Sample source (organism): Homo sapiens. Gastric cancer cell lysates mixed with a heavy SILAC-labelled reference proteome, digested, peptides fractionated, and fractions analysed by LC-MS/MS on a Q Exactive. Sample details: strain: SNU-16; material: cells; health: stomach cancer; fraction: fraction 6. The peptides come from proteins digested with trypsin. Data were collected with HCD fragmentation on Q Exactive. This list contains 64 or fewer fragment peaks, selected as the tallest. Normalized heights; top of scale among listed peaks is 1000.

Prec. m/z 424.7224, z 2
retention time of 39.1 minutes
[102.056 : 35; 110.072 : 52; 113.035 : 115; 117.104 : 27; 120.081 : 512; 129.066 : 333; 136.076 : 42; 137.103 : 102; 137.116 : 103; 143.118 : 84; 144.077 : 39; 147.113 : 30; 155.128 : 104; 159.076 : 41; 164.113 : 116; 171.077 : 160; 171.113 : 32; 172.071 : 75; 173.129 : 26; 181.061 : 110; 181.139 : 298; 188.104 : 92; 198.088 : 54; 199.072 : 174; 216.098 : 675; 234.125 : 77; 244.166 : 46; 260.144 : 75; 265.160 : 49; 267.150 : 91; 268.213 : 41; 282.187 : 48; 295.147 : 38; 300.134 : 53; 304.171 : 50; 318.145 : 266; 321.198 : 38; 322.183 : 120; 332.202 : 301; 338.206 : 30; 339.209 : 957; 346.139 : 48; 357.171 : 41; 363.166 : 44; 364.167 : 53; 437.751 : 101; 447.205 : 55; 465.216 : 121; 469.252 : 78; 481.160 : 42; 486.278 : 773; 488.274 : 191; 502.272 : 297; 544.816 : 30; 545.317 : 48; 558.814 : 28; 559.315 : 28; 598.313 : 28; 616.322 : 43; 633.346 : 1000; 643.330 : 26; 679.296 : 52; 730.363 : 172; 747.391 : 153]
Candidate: TNFFGTR(+6), 99%
Modified residues: a heavy SILAC label on R7 | Elemental formula: C32[13C]6H55N11O11 | Theoretical neutral mass: 847.4284 Da | Cleavages seen: 6 of 6 | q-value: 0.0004 | From protein: Carbonyl reductase [NADPH] 1 (CBR1, P16152) | Residues: 113-119 | Taxon: Homo sapiens | Precursor neutral mass: 847.430 Da | Residues whose order the peaks leave open: none
Peak labels:
633.346	y5
339.209	y3
486.278	y4
216.098	b2
120.081	immonium F
181.139	y1
199.072	b2-17
730.363	y6-17
747.391	y6
322.183	y3-17
164.113	y1-17
188.104	a2
267.150	internal FF-28
469.252	y4-17
198.088	b2-18
265.160	y2-17
282.187	y2
346.139	b3-17
363.166	b3
616.322	y5-17
159.076	internal GT
321.198	y3-18
295.147	internal FF